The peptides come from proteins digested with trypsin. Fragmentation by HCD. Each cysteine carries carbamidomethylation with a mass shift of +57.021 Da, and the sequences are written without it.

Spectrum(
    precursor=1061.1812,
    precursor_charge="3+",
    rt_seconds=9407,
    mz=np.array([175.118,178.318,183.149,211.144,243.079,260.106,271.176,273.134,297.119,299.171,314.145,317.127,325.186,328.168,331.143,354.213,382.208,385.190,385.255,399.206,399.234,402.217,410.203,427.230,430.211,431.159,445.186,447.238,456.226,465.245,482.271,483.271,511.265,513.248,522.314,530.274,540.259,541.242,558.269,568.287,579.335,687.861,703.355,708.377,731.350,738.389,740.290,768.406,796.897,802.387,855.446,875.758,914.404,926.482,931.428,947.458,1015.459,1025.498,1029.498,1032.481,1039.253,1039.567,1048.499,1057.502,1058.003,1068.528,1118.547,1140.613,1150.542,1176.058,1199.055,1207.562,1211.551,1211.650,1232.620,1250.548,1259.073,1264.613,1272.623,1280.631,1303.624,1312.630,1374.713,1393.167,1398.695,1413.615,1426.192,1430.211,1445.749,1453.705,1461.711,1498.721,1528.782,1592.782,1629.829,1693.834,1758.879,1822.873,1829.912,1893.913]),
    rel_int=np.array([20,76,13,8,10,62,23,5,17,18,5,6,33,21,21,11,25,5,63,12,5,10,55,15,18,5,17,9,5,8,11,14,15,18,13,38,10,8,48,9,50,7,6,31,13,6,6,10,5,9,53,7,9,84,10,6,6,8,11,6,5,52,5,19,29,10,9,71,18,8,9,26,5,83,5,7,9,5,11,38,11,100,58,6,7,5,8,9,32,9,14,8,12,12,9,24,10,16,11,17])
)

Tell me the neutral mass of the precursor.
First m/z − 1.00728, then × 3: 3180.522 Da.

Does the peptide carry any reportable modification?
Yes. Modification list: oxidation on M16.

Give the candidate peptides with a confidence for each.
1) MQAGGLPINWGYAETM[Oxidation]AYATLAFEGHPIR [very high, 99%]

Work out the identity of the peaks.
ion	m/z
y1	175.118
internal-LP-CO	183.149
internal-LP	211.144
b2-NH3	243.079
b2	260.106
y2-NH3	271.176
internal-AGGL	299.171
internal-QAGG	314.145
internal-PIN	325.186
b3	331.143
y3	385.255
b5	445.186
internal-PINW	511.265
y4	522.314
a6	530.274
b6-H2O	540.259
b6-NH3	541.242
b6	558.269
internal-PINWG	568.287
y5	579.335
y12 2+	687.861
y6	708.377
internal-PINWGY	731.350
b8	768.406
y14 2+	796.897
y7	855.446
y8	926.482
y17 2+	947.458
y19-CH4SO 2+	1025.498
y9	1039.567
y19-H2O 2+	1048.499
y19 2+	1057.502
y19 2+ isotope	1058.003
b10	1068.528
y20-CH4SO 2+	1118.547
y10	1140.613
y20 2+	1150.542
y21-NH3 2+	1199.055
y21 2+	1207.562
y11	1211.650
y23-CH4SO 2+	1280.631
y23-H2O 2+	1303.624
y23 2+	1312.630
y12	1374.713
y26 2+	1426.192
y13	1445.749
y27 2+	1461.711
y14-CH4SO	1528.782
y14	1592.782
y15-CH4SO	1629.829
y15	1693.834
y16-CH4SO	1758.879
y16	1822.873
y17-CH4SO	1829.912
y17	1893.913

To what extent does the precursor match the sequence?
Against the calculated m/z of 1061.1793, the error is +1.8 ppm.

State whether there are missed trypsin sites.
No, none.